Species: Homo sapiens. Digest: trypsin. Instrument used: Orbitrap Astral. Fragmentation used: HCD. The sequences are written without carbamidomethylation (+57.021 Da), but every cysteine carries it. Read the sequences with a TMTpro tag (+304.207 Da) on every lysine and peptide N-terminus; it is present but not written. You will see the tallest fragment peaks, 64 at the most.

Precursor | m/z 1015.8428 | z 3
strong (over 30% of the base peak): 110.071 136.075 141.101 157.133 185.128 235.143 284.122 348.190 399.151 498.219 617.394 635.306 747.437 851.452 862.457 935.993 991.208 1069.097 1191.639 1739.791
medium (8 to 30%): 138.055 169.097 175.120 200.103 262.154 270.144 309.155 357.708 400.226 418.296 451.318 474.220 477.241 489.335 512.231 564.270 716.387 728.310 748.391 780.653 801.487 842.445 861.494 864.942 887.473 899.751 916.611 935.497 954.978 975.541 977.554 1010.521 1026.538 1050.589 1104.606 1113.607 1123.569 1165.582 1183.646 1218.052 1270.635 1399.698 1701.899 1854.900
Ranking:
#1 IAQPSMTASPQTEEFFDLIASSQSR [99%]
Modifications: only the fixed ones | Molecular formula: C126[13C]7H210N32[15N]2O45S | Monoisotopic mass: 3044.5086 Da | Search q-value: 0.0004 | Precursor neutral mass: 3044.507 Da | Order not fixed by the main ion series: P4-S5, M6-A8, P10-E13, F16-D17, S22-Q23
Peaks accounted for: 175.120 -> y1; 262.154 -> y2; 309.155 -> y6-H2O²⁺; 418.296 -> b1; 477.241 -> y4; 489.335 -> b2; 564.270 -> y5; 617.394 -> b3; 635.306 -> y6; 748.391 -> y7; 801.487 -> b5; 861.494 -> y8; 1104.606 -> b8; 1123.569 -> y10; 1191.639 -> b9; 1270.635 -> y11; 1399.698 -> y12; 1739.791 -> y15-H2O; 1854.900 -> y16